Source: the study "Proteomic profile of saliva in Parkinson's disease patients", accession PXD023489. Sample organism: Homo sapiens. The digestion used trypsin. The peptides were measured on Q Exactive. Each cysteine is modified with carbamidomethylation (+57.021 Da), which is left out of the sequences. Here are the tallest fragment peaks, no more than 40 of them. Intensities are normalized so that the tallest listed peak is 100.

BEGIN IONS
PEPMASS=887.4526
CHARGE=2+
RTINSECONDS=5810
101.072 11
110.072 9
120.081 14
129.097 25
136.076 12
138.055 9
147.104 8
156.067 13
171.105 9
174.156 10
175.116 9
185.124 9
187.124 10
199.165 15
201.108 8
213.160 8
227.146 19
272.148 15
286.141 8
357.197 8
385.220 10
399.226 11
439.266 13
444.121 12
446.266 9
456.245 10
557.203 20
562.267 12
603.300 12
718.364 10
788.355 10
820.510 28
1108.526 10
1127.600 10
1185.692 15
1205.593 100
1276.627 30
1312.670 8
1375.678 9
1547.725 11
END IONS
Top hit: LLGDVAPNFEANTTVGR, 0.75
Measured neutral mass: 1772.891 Da
Fragment annotation: 120.081 -> immonium F; 175.116 -> y1; 399.226 -> b4; 603.300 -> y11²⁺; 1108.526 -> y10; 1205.593 -> y11; 1276.627 -> y12; 1375.678 -> y13; 1547.725 -> y15